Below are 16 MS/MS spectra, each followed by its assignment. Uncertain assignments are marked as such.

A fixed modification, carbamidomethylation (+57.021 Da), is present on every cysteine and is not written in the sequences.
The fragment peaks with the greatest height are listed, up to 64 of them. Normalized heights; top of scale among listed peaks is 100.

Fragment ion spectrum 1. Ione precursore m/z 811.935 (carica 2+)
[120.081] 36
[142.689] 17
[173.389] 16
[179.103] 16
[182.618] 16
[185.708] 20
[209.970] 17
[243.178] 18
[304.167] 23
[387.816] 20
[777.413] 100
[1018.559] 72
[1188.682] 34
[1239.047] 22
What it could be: {"VGFMGILQPFSDAIK": "90%"}
Theoretical neutral mass: 1621.8538 Da | Bonds covered: 4 of 14 | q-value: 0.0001 | Residues the ladder does not order: V1-F3, G5-I6, L7-Q8, P9-K15
Labelled peaks: 777.413 y7, 1018.559 y9, 120.081 imm(F), 1188.682 y11, 304.167 b3

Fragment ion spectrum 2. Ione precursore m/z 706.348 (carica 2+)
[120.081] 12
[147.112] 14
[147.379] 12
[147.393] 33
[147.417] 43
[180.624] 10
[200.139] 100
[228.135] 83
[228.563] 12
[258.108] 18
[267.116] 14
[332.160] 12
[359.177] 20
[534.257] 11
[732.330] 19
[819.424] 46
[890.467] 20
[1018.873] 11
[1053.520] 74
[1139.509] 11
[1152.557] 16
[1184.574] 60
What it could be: {"NIMYAGSVSDNIK": "90%"}
Theoretical neutral mass: 1410.6813 Da | Bonds covered: 5 of 12 | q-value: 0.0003 | Protein match: Uncharacterized protein LOC113495271 (LOC113495271, A0A7E5VN28) | Residues: 58-70 | Residues the ladder does not order: N1-I2, G6-I12
Labelled peaks: 200.139 a2, 228.135 b2, 1053.520 y10, 1184.574 y11, 819.424 y8, 890.467 y9, 359.177 b3, 147.112 y1

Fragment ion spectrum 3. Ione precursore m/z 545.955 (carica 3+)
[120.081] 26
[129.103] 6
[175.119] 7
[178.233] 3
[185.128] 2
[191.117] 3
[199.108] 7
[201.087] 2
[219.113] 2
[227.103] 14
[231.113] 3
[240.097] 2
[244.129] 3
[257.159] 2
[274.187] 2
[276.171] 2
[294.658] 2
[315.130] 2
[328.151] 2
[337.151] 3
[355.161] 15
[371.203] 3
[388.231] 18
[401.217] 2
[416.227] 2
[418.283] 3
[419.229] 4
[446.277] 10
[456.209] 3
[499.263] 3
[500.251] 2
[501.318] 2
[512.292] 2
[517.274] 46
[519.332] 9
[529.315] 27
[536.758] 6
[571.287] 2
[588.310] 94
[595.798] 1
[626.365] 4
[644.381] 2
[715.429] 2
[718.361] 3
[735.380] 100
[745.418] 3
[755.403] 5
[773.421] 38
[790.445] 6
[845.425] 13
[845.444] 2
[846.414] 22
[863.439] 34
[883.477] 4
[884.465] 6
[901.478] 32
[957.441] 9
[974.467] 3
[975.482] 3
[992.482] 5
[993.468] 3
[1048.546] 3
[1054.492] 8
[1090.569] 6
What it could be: {"KFGLTPEQFAENVR": "99%"}
Theoretical neutral mass: 1634.8417 Da | Bonds covered: 10 of 13 | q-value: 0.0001 | Protein match: Transcription elongation factor SPT6 (LOC113502227, A0A7E5WFP0) | Residues: 546-559 | Residues the ladder does not order: K1-F2, G3-L4, T5-P6
Labelled peaks: 735.380 y6, 588.310 y5, 517.274 y4, 773.421 b7, 863.439 y7, 901.478 b8, 529.315 b5-H2O, 120.081 imm(F), 846.414 y7-NH3, 388.231 y3, 355.161 int. PEQ, 227.103 int. PE, 845.425 y7-H2O, 446.277 b4, 175.119 y1, 199.108 int. TP, 536.758 y9-NH3^2+, 755.403 b7-H2O, 992.482 y8, 626.365 b6-H2O, 419.229 int. FGLT, 883.477 b8-H2O, 499.263 y4-H2O, 371.203 y3-NH3, 1048.546 b9, 456.209 int. TPEQ, 191.117 int. FA-CO, 337.151 int. PEQ-H2O, 418.283 a4, 974.467 y8-H2O, 571.287 y5-NH3, 644.381 b6, 500.251 y4-NH3, 219.113 int. FA, 274.187 y2, 315.130 int. AEN, 276.171 b2, 201.087 int. AE, 328.151 int. TPE, 257.159 y2-NH3, 294.658 y5^2+, 595.798 y10^2+

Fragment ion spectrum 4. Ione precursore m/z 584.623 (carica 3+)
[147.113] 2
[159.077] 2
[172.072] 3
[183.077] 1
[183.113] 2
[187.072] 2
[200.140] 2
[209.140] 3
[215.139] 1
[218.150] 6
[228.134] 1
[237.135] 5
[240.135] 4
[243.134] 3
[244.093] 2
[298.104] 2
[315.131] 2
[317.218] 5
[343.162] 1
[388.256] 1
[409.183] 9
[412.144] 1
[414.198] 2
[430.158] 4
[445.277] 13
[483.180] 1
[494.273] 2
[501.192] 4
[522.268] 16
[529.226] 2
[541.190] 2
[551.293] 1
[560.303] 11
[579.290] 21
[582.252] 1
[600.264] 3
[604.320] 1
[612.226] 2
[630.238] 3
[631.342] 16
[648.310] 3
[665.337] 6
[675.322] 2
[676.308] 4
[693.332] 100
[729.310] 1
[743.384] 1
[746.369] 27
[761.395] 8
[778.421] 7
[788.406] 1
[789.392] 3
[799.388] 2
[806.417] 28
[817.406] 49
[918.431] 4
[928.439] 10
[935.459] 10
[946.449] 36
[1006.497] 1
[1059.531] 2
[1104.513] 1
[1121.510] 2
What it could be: {"HVGDLGNIEADADGAVAK": "99%"}
Theoretical neutral mass: 1750.8486 Da | Bonds covered: 15 of 17 | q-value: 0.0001 | Protein match: Superoxide dismutase [Cu-Zn] (LOC113505811, A0A7E5WV88) | Residues: 79-96 | Residues the ladder does not order: H1-V2, G3-D4
Labelled peaks: 693.332 b7, 817.406 y9, 946.449 y10, 806.417 b8, 746.369 y8, 579.290 b6, 522.268 b5, 631.342 y7, 445.277 y5, 560.303 y6, 935.459 b9, 928.439 y10-H2O, 409.183 b4, 778.421 a8, 218.150 y2, 665.337 a7, 317.218 y3, 237.135 b2, 918.431 b9-NH3, 676.308 b7-NH3, 209.140 a2, 243.134 int. IE, 172.072 int. GN, 789.392 b8-NH3, 675.322 b7-H2O, 1059.531 y11, 187.072 int. AD, 414.198 int. GNIE, 147.113 y1, 200.140 y2-H2O, 494.273 a5, 315.131 int. ADGA, 244.093 int. ADG, 799.388 y9-H2O, 159.077 int. AD-CO, 215.139 int. IE-CO, 388.256 y4, 788.406 b8-H2O, 228.134 int. NI, 343.162 int. GDLG, 551.293 a6, 1006.497 b10

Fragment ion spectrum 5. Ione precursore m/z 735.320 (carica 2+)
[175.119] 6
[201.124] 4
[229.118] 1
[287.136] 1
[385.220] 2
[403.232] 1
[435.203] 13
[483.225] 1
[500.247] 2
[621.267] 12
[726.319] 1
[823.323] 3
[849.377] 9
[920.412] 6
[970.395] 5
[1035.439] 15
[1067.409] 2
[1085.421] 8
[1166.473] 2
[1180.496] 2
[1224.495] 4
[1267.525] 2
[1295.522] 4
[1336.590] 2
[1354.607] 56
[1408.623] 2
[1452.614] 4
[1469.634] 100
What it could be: {"DIRDFSDADMER": "99%"}
Theoretical neutral mass: 1468.6253 Da | Bonds covered: 10 of 11 | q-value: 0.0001 | Residues the ladder does not order: S6-D7
Labelled peaks: 1469.634 precursor, 1354.607 y11, 1035.439 b9, 435.203 y3, 621.267 y5, 849.377 b7, 1085.421 y9, 175.119 y1, 920.412 b8, 970.395 y8, 1224.495 y10-NH3, 201.124 a2, 1295.522 b11, 823.323 y7, 1267.525 a11, 385.220 b3, 500.247 b4, 1166.473 b10, 1336.590 y11-H2O, 1067.409 y9-H2O, 726.319 precursor-H2O^2+, 287.136 y2-NH3, 483.225 b4-NH3, 229.118 b2

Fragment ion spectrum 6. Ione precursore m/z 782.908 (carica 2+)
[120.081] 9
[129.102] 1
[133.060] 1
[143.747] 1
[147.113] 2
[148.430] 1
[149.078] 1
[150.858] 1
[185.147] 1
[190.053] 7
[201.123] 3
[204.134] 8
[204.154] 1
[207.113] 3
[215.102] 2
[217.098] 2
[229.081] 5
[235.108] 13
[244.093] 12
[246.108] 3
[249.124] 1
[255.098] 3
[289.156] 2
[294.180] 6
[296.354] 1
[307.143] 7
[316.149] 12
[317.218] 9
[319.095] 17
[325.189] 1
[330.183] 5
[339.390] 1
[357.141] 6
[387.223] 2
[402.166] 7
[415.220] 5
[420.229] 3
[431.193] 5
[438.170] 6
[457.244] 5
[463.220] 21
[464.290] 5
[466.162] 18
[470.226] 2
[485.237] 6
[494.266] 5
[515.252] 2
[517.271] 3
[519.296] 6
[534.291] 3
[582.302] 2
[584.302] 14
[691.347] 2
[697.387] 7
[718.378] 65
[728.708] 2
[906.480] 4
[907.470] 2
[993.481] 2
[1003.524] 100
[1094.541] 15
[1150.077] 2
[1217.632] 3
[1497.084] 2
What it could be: {"FSLDVPGSSGVVLCK": "50%", "FSLDVPGSSGVVICK": "50%"}
Labelled peaks under the best match: 1003.524 y10, 463.220 b4, 235.108 b2, 316.149 int. SLD, 120.081 imm(F), 307.143 y2, 485.237 int. PGSSGV, 519.296 y4, 330.183 b3-H2O, 415.220 int. SLDV, 906.480 y9, 207.113 a2, 1217.632 y12, 420.229 y3, 217.098 b2-H2O, 147.113 y1, 129.102 y1-H2O

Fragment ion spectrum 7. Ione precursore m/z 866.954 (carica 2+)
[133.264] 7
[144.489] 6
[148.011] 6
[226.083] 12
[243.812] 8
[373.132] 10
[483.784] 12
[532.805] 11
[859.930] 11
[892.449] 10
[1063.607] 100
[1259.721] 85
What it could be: {"[+42.0106]-SNETPVPPPVLWAQR": "90%"}
Theoretical neutral mass: 1731.8944 Da | Bonds covered: 4 of 14 | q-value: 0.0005 | Protein match: Uncharacterized protein CG16817-like (LOC113496536, A0A7E5VTC4) | Residues: 2-16 | Residues the ladder does not order: S1-E3, P5-V6, P8-R15
Labelled peaks: 1063.607 y9, 1259.721 y11, 226.083 b2-H2O, 483.784 y8^2+, 373.132 b3

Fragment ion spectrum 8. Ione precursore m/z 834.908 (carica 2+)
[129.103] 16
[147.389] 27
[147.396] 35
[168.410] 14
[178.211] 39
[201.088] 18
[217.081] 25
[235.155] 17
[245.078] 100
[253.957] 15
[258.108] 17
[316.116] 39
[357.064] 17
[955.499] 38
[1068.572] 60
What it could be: {"DEAEGVINEAFLAYK": "90%"}
Theoretical neutral mass: 1667.8043 Da | Bonds covered: 4 of 14 | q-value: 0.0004 | Protein match: Brain tumor protein-like (LOC113508404, A0A7E5X1Z5) | Residues: 258-272 | Residues the ladder does not order: D1-E2, E4-V6, N8-K15
Labelled peaks: 245.078 b2, 1068.572 y9, 316.116 b3, 955.499 y8, 217.081 a2, 201.088 int. EA, 258.108 int. AEG, 129.103 y1-H2O

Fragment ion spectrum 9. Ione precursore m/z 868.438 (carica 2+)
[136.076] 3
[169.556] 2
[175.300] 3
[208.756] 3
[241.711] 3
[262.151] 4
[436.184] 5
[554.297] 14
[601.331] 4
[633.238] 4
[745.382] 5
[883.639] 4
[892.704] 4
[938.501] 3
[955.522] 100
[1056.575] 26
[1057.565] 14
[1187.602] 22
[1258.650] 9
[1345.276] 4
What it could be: {"ISYNAMTPIGSPLESR": "90%"}
Theoretical neutral mass: 1734.8611 Da | Bonds covered: 7 of 15 | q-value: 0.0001 | Protein match: Apoptotic protease-activating factor 1-like isoform X1 (LOC113498317, A0A7E5W0G1) | Residues: 1422-1437 | Residues the ladder does not order: I1-N4, P8-I9, G10-S11, P12-E14, S15-R16
Labelled peaks: 955.522 y9, 1056.575 y10, 1187.602 y11, 1258.650 y12, 745.382 y7, 436.184 int. SYNA, 601.331 y5, 262.151 y2, 938.501 y9-NH3, 136.076 imm(Y)

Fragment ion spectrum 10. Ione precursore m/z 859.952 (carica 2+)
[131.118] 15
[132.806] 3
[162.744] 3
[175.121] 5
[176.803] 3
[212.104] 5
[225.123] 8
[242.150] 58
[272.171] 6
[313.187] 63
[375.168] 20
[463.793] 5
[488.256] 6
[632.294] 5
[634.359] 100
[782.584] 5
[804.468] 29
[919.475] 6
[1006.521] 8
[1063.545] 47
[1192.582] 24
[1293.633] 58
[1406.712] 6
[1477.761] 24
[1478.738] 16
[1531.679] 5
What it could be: {"LQALTEGSDGLPNYLK": "99%"}
Theoretical neutral mass: 1717.8887 Da | Bonds covered: 9 of 15 | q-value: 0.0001 | Residues the ladder does not order: L1-Q2, G10-L11, P12-K16
Labelled peaks: 634.359 y5, 313.187 b3, 242.150 b2, 1293.633 y12, 1063.545 y10, 804.468 y7, 1192.582 y11, 1477.761 y14, 375.168 int. PNY, 1006.521 y9, 225.123 b2-NH3, 919.475 y8, 1406.712 y13, 212.104 int. PN

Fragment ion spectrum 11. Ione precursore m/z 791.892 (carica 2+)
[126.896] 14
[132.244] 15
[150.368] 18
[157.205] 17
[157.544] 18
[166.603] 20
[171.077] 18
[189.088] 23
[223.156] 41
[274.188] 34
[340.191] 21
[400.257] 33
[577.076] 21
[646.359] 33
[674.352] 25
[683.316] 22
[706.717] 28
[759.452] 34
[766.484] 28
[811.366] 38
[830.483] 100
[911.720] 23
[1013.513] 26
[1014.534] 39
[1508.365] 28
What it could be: {"TSSSENFALVM[+15.9949]GPVK": "90%"}
Theoretical neutral mass: 1581.7709 Da | Bonds covered: 5 of 14 | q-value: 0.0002 | Protein match: Protein arginine methyltransferase NDUFAF7 (LOC113500135, A0A7E5W7M2) | Residues: 349-363 | Residues the ladder does not order: T1-S2, S3-F7, V10-M11, G12-K15
Labelled peaks: 830.483 y8, 759.452 y7, 646.359 y6, 400.257 y4, 766.484 y8-CH4SO, 189.088 b2, 171.077 b2-H2O

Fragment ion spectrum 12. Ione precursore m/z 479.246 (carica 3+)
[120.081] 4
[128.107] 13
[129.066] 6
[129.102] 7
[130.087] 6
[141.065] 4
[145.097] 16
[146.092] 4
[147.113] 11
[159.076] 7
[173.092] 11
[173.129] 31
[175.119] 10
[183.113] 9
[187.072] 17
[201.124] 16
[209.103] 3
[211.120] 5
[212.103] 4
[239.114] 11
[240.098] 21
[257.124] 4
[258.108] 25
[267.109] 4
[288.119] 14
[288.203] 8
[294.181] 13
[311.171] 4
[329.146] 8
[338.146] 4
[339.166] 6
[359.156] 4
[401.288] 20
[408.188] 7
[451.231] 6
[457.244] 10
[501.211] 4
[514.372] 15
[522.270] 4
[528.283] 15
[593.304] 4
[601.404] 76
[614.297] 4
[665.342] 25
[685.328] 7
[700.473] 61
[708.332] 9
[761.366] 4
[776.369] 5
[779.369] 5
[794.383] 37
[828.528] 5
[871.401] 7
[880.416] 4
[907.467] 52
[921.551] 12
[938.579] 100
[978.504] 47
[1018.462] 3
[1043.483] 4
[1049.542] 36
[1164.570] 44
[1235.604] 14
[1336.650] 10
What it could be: {"VTADAALEHAYFK": "99%"}
Theoretical neutral mass: 1434.7143 Da | Bonds covered: 12 of 12 | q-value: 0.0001 | Protein match: cyclin-dependent kinase (LOC113504602, A0A7E5WR15) | Residues: 831-843 | Residues the ladder does not order: none
Labelled peaks: 907.467 y7, 978.504 y8, 1164.570 y10, 794.383 y6, 1049.542 y9, 173.129 a2, 665.342 y5, 258.108 int. ADA, 201.124 b2, 528.283 y4, 1235.604 y11, 288.119 int. TAD, 294.181 y2, 147.113 y1, 457.244 y3, 1336.650 y12, 183.113 b2-H2O, 329.146 int. ADAA, 129.102 y1-H2O, 451.231 int. ALEH, 130.087 y1-NH3, 776.369 y6-H2O, 338.146 int. EHA, 120.081 imm(F), 501.211 int. EHAY, 359.156 int. TADA

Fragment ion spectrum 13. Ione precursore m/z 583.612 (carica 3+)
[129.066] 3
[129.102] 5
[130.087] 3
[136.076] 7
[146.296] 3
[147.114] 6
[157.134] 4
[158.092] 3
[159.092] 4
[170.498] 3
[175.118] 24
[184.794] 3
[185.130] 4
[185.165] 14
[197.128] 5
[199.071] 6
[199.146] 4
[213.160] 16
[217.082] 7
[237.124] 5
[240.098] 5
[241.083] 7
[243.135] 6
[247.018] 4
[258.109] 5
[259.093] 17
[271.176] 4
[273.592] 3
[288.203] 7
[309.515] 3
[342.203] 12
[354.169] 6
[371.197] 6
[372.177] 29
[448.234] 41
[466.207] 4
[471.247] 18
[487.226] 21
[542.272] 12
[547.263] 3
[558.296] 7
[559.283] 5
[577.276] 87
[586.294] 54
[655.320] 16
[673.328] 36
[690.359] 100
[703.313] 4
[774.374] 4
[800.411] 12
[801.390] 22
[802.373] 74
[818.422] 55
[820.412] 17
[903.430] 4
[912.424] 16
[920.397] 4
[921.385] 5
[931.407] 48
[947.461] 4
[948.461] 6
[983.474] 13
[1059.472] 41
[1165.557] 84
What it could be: {"NRDTVSEEQLECIR": "99%"}
Theoretical neutral mass: 1747.8159 Da | Bonds covered: 10 of 13 | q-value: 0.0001 | Protein match: Unconventional myosin-Va isoform X1 (LOC113499869, A0A7E5W6V9) | Residues: 572-585 | Residues the ladder does not order: N1-T4
Labelled peaks: 690.359 y5, 577.276 y4, 802.373 b7, 818.422 y6, 586.294 b5, 931.407 b8, 448.234 y3, 1059.472 b9, 673.328 b6, 175.118 y1, 801.390 y6-NH3, 487.226 b4, 259.093 int. EE, 655.320 b6-H2O, 800.411 y6-H2O, 217.082 int. DT, 288.203 y2, 241.083 int. EE-H2O, 558.296 a5, 243.135 int. LE, 199.071 int. DT-H2O, 258.109 int. EQ, 240.098 int. EQ-H2O, 947.461 y7, 774.374 a7, 466.207 b8^2+, 271.176 y2-NH3, 158.092 y1-NH3

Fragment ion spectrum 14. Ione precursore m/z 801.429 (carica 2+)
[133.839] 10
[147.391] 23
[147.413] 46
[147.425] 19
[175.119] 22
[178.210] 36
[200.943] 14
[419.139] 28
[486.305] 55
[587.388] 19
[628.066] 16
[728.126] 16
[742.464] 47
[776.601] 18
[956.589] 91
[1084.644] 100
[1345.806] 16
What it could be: {"DSDTVQTLQKPTIR": "90%"}
Theoretical neutral mass: 1600.8420 Da | Bonds covered: 6 of 13 | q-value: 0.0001 | Protein match: DNA-directed RNA polymerase III subunit RPC4 isoform X1 (LOC113502142, A0A7E5WF68) | Residues: 113-126 | Residues the ladder does not order: D1-T4, T7-L8, Q9-K10, P11-I13
Labelled peaks: 1084.644 y9, 956.589 y8, 486.305 y4, 742.464 y6, 419.139 b4, 175.119 y1

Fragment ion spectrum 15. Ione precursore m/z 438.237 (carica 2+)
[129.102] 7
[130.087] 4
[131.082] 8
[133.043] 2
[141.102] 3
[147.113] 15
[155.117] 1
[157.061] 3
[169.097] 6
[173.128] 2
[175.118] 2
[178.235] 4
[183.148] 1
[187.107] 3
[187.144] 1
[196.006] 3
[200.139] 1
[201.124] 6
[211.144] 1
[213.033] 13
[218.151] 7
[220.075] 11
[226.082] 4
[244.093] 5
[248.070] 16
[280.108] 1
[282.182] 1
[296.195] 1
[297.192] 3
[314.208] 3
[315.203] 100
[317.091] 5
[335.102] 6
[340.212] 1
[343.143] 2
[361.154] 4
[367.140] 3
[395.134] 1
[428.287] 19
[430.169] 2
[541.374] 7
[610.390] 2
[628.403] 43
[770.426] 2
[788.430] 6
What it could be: {"SCSLLPAK": "99%"}
Theoretical neutral mass: 874.4582 Da | Bonds covered: 7 of 7 | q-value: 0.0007 | Protein match: Pulmonary surfactant-associated protein B (LOC113497828, A0A7E5VYH6) | Residues: 922-929 | Residues the ladder does not order: none
Labelled peaks: 315.203 y3, 628.403 y6, 428.287 y4, 248.070 b2, 147.113 y1, 220.075 a2, 218.151 y2, 541.374 y5, 129.102 y1-H2O, 201.124 y2-NH3, 788.430 y7, 169.097 int. PA, 335.102 b3, 317.091 b3-H2O, 130.087 y1-NH3, 361.154 int. CSL, 297.192 y3-H2O, 141.102 int. PA-CO, 314.208 int. SLL, 133.043 imm(C(cam)), 343.143 int. CSL-H2O, 610.390 y6-H2O, 770.426 y7-H2O, 296.195 int. SLL-H2O, 183.148 int. LP-CO, 282.182 int. LPA, 200.139 y2-H2O, 211.144 int. LP

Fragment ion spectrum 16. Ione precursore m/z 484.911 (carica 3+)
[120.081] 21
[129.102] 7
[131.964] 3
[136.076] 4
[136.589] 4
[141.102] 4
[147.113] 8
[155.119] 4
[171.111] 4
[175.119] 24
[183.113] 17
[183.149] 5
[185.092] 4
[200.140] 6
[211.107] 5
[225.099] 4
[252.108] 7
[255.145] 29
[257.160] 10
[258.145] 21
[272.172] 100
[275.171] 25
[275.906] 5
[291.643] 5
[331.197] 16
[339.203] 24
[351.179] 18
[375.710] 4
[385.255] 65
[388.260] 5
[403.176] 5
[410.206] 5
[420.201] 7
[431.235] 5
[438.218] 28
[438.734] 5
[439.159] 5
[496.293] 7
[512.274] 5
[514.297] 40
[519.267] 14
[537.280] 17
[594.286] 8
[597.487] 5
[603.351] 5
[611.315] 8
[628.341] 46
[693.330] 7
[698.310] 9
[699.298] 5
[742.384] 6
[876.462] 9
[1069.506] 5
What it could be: {"VNHSVSSNNELPR": "99%"}
Theoretical neutral mass: 1451.7117 Da | Bonds covered: 8 of 12 | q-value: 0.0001 | Protein match: Exosome complex component RRP4 (LOC113492526, A0A7E5VBY2) | Residues: 14-26 | Residues the ladder does not order: V1-H3, S4-V5
Labelled peaks: 272.172 y2, 385.255 y3, 628.341 y5, 514.297 y4, 255.145 y2-NH3, 175.119 y1, 351.179 b3, 537.280 b5, 519.267 b5-H2O, 611.315 y5-NH3, 420.201 b4-H2O, 693.330 b7-H2O, 252.108 int. NH, 496.293 y4-H2O, 742.384 y6, 136.589 y2^2+, 225.099 int. HS

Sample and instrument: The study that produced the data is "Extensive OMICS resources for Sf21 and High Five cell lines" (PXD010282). Species listed for the study: Spodoptera frugiperda and Trichoplusia ni. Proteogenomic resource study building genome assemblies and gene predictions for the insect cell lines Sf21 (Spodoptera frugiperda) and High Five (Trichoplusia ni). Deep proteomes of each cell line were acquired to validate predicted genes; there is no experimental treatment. Protease used: trypsin. These are deconvoluted peaks, so an ion of higher charge, the precursor included, can appear at its 1+ m/z.